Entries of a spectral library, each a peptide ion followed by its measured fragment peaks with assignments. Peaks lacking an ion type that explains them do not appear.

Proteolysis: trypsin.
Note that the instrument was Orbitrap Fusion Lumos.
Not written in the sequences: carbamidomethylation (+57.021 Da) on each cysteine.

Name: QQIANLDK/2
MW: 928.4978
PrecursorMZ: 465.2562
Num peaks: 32
101.071 9 a1
129.102 30 y1-H2O
130.086 24 y1-NH3
147.113 38 y1
185.129 4 internal IA
186.087 14 internal AN
200.139 5 internal NL-CO
228.134 8 internal NL
239.114 32 b2-H2O
240.097 47 b2-NH3
244.129 8 y2-H2O
245.111 4 y2-NH3
257.123 8 b2
262.139 56 y2
299.171 23 internal IAN
343.160 6 internal NLD
352.198 16 b3-H2O
353.181 17 b3-NH3
375.224 28 y3
392.221 3 y7-H2O^2
414.197 9 internal ANLD
423.234 12 b4-H2O
424.223 4 b4-NH3
472.240 10 y4-NH3
489.266 38 y4
537.277 51 b5-H2O
543.278 10 y5-NH3
560.303 100 y5
650.361 18 b6-H2O
673.387 65 y6
765.389 27 b7-H2O
784.418 11 y7-NH3
Confidence: confident

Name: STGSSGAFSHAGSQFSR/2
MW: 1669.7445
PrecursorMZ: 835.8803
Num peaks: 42
110.071 6 imm. H
120.081 6 imm. F
145.061 4 internal GS
161.092 8 a2
171.076 8 b2-H2O
175.119 11 y1
189.087 9 b2
216.097 3 internal SQ
225.099 4 internal SH
228.098 13 b3-H2O
246.108 4 b3
262.150 7 y2
315.130 9 b4-H2O
333.140 4 b4
392.192 3 y3-NH3
409.219 10 y3
459.183 3 b6-H2O
530.216 6 b7-H2O
537.278 8 y4
548.232 4 b7
624.309 10 y5
677.285 3 b8-H2O
681.331 63 y6
695.304 5 b8
735.341 3 y7-NH3
752.367 77 y7
826.878 7 parent-H2O^2
872.401 8 y8-NH3
889.426 76 y8
901.380 8 b10-H2O
959.433 6 y9-NH3
962.431 3 a11
976.458 100 y9
990.433 5 b11
1105.506 6 y10-H2O
1123.526 77 y10
1194.566 19 y11
1251.584 51 y12
1338.617 33 y13
1425.641 12 y14
1482.667 39 y15
1583.716 13 y16
Confidence: confident

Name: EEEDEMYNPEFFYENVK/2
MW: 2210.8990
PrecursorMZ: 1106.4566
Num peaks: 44
102.055 18 a1
136.076 17 imm. Y
147.113 10 y1
227.066 17 internal ED-H2O
227.102 20 internal PE
231.097 18 a2
241.082 45 b2-H2O
244.092 8 internal EN
245.076 57 internal ED
246.180 9 y2
259.092 24 b2
261.090 11 internal EM
278.113 7 internal YN
293.113 15 internal YE
311.138 7 internal FY
341.144 7 internal NPE
343.199 7 y3-NH3
356.107 37 internal EED-H2O
360.223 26 y3
370.123 19 b3-H2O
374.119 31 internal EED
374.171 35 internal PEF
376.116 11 internal DEM
388.134 11 b3
471.257 8 y4-H2O
485.150 51 b4-H2O
488.215 8 internal NPEF
489.268 25 y4
503.161 16 b4
521.240 17 internal PEFF
554.220 6 internal FYEN
614.192 27 b5-H2O
632.203 19 b5
635.287 8 y10-NH3^2
652.329 44 y5
684.303 13 internal PEFFY
799.396 34 y6
813.344 17 internal PEFFYE
946.465 30 y7
1155.526 9 y9-NH3
1172.559 100 y9
1269.586 6 y10-NH3
1286.594 28 y10
1449.669 18 y11
Confidence: confident

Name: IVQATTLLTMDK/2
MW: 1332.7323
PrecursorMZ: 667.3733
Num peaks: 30
101.071 24 imm. Q
129.102 8 y1-H2O
130.086 4 y1-NH3
147.113 9 y1
172.108 8 internal QA-CO
185.165 100 a2
187.144 7 internal TL-CO
200.103 10 internal QA
213.159 35 b2
215.139 7 internal TL
228.134 14 internal VQ
262.139 21 y2
328.224 4 internal TLL
341.218 23 b3
387.223 6 internal ATTL
393.180 21 y3
412.257 6 b4
429.270 4 internal TTLL
494.227 55 y4
607.311 45 y5
720.394 29 y6
821.443 31 y7
904.484 4 y8-H2O
922.490 58 y8
975.511 12 y9-H2O
993.527 77 y9
1103.574 69 y10-H2O
1104.561 25 y10-NH3
1121.585 55 y10
1220.659 4 y11
Confidence: confident